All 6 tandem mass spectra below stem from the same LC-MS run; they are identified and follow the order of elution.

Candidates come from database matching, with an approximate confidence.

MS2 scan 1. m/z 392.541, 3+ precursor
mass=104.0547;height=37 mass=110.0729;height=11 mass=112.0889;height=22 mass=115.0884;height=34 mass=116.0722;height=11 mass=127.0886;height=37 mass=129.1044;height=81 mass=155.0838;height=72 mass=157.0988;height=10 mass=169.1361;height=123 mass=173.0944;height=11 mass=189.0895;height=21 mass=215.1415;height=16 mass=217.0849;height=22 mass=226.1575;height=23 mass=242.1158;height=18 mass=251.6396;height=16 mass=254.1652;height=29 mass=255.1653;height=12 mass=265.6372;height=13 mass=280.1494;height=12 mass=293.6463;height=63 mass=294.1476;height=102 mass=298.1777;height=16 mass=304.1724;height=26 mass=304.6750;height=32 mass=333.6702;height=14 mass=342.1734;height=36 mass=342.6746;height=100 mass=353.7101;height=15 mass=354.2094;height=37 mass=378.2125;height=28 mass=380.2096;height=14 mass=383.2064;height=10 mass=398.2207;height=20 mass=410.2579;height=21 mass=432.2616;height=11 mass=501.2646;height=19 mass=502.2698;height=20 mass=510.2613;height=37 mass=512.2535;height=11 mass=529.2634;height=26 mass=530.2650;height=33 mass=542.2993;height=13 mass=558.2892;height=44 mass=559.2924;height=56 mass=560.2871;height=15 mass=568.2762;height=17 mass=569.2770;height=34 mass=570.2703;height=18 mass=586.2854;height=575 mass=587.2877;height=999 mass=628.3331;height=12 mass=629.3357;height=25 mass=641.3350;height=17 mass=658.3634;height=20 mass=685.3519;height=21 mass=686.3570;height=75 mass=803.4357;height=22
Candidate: GVSEEEIKER
Chance of being right: 0.85
Chemical formula: C48H82N14O20
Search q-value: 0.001
Identified fragments: 129.1044: a2 | 157.0988: b2 | 432.2616: y3 | 510.2613: y8^2 | 803.4357: y6

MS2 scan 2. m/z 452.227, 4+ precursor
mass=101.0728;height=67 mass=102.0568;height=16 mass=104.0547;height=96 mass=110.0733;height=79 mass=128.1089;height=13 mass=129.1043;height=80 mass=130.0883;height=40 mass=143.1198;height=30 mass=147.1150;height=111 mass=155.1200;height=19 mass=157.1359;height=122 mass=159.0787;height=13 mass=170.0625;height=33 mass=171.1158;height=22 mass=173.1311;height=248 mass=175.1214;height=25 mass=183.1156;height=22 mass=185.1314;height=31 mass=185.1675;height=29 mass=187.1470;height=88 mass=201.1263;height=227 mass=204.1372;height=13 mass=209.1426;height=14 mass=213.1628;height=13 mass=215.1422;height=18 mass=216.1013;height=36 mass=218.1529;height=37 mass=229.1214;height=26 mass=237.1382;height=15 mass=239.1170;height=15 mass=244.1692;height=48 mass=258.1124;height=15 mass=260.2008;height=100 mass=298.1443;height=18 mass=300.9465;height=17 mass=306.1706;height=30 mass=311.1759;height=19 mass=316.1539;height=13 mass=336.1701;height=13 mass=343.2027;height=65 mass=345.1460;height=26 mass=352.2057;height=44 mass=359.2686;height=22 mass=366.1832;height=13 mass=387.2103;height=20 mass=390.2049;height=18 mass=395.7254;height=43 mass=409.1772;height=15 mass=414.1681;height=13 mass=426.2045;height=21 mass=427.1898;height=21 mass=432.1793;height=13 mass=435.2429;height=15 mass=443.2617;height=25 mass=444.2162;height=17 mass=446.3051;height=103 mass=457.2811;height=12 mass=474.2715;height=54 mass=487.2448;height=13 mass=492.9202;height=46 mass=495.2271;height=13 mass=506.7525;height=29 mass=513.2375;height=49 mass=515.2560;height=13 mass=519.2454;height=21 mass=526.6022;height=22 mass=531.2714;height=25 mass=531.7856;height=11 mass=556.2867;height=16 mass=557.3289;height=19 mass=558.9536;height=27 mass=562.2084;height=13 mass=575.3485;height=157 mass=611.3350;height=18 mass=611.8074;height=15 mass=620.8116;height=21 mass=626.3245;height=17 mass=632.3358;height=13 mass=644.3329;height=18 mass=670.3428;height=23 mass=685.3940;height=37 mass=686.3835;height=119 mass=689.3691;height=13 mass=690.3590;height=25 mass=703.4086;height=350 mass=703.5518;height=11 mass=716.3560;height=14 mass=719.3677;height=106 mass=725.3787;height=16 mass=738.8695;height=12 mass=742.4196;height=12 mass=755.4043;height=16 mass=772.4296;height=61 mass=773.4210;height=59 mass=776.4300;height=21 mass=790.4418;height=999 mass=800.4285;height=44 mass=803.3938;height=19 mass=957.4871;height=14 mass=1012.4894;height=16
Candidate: MPTHVEVSAENHGLER
Chance of being right: 0.90
Chemical formula: C75H120N24O26S
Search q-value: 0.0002
Identified fragments: 102.0568: Imm-E | 104.0547: Imm-M | 110.0733: Imm-H | 175.1214: y1 | 306.1706: y5^2 | 474.2715: y4 | 492.9202: y13^3 | 506.7525: y9^2 | 526.6022: y14^3 | 556.2867: y10^2 | 558.9536: y15^3 | 611.3350: y5 | 611.8074: y11-H2O^2 | 620.8116: y11^2 | 670.3428: y12^2 | 725.3787: y6 | 738.8695: y13^2 | 1012.4894: y9
Probably mixed in: ISQESVLK/2 at m/z 452.27, with 147.1150: y1 | 201.1263: b2 | 260.2008: y2 | 359.2686: y3 | 446.3051: y4 | 575.3485: y5 | 644.3329: b6 | 703.4086: y6 | 790.4418: y7

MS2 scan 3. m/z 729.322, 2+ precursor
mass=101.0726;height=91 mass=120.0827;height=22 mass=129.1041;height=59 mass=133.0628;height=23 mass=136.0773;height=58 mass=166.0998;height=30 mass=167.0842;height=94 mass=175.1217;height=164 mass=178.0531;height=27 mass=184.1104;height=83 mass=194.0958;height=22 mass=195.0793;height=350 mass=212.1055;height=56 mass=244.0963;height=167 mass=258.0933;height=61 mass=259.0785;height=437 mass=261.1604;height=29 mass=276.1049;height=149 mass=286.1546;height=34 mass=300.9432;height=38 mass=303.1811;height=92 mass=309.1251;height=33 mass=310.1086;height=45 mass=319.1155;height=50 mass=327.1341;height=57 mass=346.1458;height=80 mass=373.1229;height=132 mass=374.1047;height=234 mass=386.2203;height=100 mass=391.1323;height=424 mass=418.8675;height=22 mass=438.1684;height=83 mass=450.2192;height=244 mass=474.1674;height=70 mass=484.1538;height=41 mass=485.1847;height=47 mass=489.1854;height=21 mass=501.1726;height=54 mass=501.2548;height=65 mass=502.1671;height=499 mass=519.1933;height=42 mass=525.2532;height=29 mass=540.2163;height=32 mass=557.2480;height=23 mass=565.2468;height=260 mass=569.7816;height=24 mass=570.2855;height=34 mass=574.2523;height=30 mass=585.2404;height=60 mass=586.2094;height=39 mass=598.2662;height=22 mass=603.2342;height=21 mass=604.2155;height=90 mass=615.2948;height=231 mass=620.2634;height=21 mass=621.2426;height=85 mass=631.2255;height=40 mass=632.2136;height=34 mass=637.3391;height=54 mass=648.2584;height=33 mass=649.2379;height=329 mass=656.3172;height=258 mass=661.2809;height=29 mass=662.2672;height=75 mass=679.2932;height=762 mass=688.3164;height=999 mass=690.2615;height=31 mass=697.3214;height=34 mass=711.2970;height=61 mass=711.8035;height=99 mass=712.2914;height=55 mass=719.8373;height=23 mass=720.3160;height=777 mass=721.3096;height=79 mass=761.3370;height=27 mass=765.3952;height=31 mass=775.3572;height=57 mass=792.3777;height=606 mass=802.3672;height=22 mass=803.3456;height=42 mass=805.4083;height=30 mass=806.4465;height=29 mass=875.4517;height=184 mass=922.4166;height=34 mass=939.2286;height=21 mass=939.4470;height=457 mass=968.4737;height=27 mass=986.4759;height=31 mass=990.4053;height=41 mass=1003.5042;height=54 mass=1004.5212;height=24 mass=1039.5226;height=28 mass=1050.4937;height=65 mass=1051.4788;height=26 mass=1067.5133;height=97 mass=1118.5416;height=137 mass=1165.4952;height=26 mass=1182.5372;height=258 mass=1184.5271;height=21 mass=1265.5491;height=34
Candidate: QM[Oxidation]DQFLNDM[Oxidation]QR
Chance of being right: 0.99
Chemical formula: C58H92N18O22S2
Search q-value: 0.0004
Identified fragments: 101.0726: a1 | 120.0827: Imm-F | 175.1217: y1 | 212.1055: b2-CH4SO | 244.0963: internal DQ | 258.0933: b2-H2O | 259.0785: b2-NH3 | 276.1049: b2 | 286.1546: y2-NH3 | 303.1811: y2 | 327.1341: b3-CH4SO | 373.1229: b3-H2O | 374.1047: b3-NH3 | 386.2203: y3-CH4SO | 391.1323: b3 | 450.2192: y3 | 502.1671: b4-NH3 | 519.1933: b4 | 525.2532: y8-H2O^2 | 565.2468: y4 | 615.2948: y5-CH4SO | 648.2584: b5-H2O | 649.2379: b5-NH3 | 661.2809: y5-H2O | 662.2672: y5-NH3 | 679.2932: y5 | 697.3214: parent-CH4SO^2 | 720.3160: parent-H2O^2 | 761.3370: b6-H2O | 775.3572: y6-NH3 | 792.3777: y6 | 875.4517: y7-CH4SO | 922.4166: y7-NH3 | 939.4470: y7 | 990.4053: b8-H2O | 1003.5042: y8-CH4SO | 1067.5133: y8 | 1118.5416: y9-CH4SO | 1182.5372: y9

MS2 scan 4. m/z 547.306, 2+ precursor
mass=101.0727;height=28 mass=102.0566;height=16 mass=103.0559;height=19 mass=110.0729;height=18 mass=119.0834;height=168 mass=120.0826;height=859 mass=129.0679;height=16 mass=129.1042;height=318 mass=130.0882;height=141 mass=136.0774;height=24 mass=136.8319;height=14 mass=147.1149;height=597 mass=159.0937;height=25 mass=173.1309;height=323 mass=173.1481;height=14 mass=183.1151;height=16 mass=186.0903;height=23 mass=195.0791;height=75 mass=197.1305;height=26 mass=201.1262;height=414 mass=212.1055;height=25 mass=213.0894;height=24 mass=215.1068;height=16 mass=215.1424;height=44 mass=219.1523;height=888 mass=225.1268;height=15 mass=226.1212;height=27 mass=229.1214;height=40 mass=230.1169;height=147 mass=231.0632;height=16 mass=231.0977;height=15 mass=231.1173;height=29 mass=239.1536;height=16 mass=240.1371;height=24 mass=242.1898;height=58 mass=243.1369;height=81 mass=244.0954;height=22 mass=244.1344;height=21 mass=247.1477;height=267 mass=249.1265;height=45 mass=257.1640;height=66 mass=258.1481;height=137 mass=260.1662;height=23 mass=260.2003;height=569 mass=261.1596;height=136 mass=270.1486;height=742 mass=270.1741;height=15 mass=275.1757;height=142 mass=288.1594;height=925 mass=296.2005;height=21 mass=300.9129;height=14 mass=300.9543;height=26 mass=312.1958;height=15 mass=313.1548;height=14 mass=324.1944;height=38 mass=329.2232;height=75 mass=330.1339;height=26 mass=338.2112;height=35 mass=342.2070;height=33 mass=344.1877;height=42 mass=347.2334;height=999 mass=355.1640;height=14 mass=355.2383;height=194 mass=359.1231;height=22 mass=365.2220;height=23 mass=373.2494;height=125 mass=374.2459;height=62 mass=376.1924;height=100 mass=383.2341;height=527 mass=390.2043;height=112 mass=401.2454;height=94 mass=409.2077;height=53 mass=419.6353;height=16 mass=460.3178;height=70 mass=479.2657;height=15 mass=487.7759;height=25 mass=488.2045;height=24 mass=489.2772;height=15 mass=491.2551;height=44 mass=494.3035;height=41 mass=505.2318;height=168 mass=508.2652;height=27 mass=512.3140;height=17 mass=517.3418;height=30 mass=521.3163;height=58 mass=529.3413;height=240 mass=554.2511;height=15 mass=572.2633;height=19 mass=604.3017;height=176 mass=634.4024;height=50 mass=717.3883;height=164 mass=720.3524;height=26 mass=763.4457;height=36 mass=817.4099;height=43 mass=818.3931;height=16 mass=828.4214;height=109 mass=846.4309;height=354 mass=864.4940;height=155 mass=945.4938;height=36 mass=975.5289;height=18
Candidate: TQTELFINK
Chance of being right: 0.99
Chemical formula: C49H80N12O16
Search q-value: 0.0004
Identified fragments: 101.0727: Imm-Q | 102.0566: Imm-E | 120.0826: Imm-F | 129.1042: y1-H2O | 130.0882: y1-NH3 | 147.1149: y1 | 212.1055: b2-H2O | 213.0894: b2-NH3 | 230.1169: b2 | 244.1344: y2-NH3 | 261.1596: y2 | 313.1548: b3-H2O | 374.2459: y3 | 487.7759: y8-H2O^2 | 521.3163: y4 | 634.4024: y5 | 763.4457: y6 | 864.4940: y7 | 975.5289: y8-NH3

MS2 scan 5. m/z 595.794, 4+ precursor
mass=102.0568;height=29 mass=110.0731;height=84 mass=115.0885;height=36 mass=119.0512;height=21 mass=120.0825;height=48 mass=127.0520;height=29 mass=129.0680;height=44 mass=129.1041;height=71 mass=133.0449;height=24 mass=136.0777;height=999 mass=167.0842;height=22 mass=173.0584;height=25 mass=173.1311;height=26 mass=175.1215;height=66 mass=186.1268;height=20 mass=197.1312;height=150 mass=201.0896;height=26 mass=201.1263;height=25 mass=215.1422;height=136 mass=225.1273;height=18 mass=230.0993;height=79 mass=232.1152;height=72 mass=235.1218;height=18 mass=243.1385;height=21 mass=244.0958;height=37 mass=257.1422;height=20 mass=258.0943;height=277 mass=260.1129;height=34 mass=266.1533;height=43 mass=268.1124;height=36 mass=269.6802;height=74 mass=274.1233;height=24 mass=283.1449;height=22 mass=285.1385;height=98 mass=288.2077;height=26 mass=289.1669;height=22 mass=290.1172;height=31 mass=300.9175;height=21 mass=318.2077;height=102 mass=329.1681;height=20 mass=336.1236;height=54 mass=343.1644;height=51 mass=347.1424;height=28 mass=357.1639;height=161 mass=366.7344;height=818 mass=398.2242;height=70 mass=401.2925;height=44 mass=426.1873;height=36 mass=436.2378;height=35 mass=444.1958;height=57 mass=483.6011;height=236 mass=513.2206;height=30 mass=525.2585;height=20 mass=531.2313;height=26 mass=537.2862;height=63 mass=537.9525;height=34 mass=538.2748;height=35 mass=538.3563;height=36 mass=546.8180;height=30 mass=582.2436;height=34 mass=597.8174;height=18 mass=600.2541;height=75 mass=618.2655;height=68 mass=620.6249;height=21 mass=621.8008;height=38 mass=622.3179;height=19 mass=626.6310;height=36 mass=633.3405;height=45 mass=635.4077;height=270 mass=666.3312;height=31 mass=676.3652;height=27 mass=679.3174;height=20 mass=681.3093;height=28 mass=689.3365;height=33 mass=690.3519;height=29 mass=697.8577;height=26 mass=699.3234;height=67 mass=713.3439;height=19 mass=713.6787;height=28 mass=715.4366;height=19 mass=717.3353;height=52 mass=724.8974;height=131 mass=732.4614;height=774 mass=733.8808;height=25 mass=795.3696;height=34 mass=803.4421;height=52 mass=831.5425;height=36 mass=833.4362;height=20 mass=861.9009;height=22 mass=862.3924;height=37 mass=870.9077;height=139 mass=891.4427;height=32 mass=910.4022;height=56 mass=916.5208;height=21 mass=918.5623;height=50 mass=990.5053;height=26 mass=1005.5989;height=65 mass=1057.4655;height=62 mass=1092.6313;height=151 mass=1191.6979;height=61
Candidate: EILFHPNATDGKFDEETFNR
Chance of being right: 0.90
Chemical formula: C106H154N28O35
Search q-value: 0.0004
Identified fragments: 102.0568: a1 | 110.0731: Imm-H | 120.0825: Imm-F | 175.1215: y1 | 215.1422: a2 | 225.1273: b2-H2O | 243.1385: b2 | 289.1669: y2 | 436.2378: y3 | 537.2862: y4 | 621.8008: y10^2 | 626.6310: y16^3 | 666.3312: y5 | 679.3174: y11^2 | 713.3439: y18^3 | 713.6787: y18^3 13C | 795.3696: y6 | 833.4362: b7-H2O | 861.9009: y15-H2O^2 | 862.3924: y15-NH3^2 | 870.9077: y15^2 | 910.4022: y7 | 1057.4655: y8
Probably mixed in: GDYPC[Carbamidomethyl]VSSSVPPHLLR/3 at m/z 595.31, with 173.0584: b2 | 288.2077: y2 | 336.1236: b3 | 401.2925: y3 | 538.3563: y4 | 635.4077: y5 | 732.4614: y6 | 918.5623: y8 | 1005.5989: y9 | 1092.6313: y10 | 1191.6979: y11

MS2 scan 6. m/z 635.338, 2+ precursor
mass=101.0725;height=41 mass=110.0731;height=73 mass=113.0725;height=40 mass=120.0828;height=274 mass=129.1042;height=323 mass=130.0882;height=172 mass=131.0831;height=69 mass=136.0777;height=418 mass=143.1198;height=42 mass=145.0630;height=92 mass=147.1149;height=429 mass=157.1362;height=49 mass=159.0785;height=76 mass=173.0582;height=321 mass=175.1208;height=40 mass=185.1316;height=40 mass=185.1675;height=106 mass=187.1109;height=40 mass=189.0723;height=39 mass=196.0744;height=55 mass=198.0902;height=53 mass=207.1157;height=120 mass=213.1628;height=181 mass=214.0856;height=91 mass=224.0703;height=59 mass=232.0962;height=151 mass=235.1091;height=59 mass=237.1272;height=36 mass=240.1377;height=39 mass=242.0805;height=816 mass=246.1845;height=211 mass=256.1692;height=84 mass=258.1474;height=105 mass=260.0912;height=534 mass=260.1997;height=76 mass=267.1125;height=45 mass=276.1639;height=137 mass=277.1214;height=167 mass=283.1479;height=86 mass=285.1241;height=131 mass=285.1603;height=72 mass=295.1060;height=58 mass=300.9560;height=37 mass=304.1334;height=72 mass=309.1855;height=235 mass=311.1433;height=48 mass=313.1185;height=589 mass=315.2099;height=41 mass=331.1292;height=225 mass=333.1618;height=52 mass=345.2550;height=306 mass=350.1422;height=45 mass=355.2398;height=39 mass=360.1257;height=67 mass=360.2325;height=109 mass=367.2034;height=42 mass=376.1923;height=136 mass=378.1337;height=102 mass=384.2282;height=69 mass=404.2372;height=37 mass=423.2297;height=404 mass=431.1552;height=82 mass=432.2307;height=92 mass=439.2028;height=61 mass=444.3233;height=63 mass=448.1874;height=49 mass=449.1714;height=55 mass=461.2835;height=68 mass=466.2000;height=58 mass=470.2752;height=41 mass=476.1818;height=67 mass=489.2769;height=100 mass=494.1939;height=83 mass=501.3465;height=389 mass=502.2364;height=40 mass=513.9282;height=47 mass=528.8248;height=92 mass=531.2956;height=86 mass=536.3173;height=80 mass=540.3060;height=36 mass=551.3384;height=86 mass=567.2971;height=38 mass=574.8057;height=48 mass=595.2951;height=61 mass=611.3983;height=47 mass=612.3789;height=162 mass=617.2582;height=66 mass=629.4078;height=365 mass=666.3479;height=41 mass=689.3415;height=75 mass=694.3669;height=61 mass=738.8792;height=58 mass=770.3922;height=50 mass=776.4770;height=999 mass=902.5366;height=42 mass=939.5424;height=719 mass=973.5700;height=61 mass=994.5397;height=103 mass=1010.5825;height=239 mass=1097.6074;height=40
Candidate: DGSAYFQGVVVK
Chance of being right: 0.99
Chemical formula: C58H88N14O18
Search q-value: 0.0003
Identified fragments: 101.0725: Imm-Q | 120.0828: Imm-F | 129.1042: y1-H2O | 130.0882: y1-NH3 | 131.0831: internal SA-CO | 136.0777: Imm-Y | 145.0630: a2 | 147.1149: y1 | 159.0785: internal SA | 173.0582: b2 | 207.1157: internal AY-CO | 232.0962: a3 | 235.1091: internal AY | 242.0805: b3-H2O | 246.1845: y2 | 256.1692: internal GVV | 260.0912: b3 | 283.1479: internal YF-CO | 285.1603: internal QGV | 311.1433: internal YF | 313.1185: b4-H2O | 315.2099: y6^2 | 331.1292: b4 | 333.1618: internal FQG | 345.2550: y3 | 355.2398: internal GVVV | 384.2282: internal QGVV | 432.2307: internal FQGV | 439.2028: internal YFQ | 444.3233: y4 | 466.2000: a5 | 470.2752: y8^2 | 476.1818: b5-H2O | 494.1939: b5 | 501.3465: y5 | 540.3060: y10-H2O^2 | 612.3789: y6-NH3 | 629.4078: y6 | 776.4770: y7 | 939.5424: y8 | 1010.5825: y9 | 1097.6074: y10

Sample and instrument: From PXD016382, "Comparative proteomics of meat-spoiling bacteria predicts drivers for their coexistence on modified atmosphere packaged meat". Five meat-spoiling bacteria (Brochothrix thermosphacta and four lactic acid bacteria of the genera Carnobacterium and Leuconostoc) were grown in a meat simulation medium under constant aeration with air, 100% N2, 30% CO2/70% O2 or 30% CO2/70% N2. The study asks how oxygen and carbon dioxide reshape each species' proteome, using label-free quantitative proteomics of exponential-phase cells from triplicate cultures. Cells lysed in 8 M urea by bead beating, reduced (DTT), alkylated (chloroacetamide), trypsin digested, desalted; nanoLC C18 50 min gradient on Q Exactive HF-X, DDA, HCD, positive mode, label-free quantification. The sample: material: bacterial cells; medium: meat simulation medium; time: exponential growth phase. The digestion used trypsin. Acquisition details: instrument Q Exactive HF-X, fragmentation HCD.